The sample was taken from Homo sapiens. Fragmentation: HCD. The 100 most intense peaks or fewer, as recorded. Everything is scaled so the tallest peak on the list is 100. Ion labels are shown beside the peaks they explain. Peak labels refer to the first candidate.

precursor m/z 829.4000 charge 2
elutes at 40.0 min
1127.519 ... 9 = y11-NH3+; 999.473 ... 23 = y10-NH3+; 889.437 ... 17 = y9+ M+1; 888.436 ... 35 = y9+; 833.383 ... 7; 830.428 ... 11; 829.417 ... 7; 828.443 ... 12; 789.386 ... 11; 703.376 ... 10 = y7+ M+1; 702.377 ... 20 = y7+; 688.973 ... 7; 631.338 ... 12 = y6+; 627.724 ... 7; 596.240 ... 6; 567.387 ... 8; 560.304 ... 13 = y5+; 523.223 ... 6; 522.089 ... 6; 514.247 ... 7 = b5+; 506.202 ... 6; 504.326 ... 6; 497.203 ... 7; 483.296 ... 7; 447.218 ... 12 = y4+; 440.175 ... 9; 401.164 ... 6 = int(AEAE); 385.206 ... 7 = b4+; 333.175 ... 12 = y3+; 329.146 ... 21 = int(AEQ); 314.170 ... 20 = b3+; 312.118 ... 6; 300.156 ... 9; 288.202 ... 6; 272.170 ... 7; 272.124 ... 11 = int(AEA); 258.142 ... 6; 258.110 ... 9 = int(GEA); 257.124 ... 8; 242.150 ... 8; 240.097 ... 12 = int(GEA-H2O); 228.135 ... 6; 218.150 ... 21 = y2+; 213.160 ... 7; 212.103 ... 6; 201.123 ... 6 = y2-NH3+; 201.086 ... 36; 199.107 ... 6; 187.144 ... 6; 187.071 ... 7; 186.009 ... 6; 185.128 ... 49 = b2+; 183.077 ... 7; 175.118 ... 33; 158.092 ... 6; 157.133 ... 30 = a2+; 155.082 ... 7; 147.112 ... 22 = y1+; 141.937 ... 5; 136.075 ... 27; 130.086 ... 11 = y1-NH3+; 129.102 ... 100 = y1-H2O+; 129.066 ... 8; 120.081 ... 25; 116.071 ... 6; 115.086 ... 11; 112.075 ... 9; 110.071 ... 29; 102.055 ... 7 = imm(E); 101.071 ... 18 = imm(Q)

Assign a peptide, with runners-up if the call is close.
  IAEAEQQGEAALNDAK	good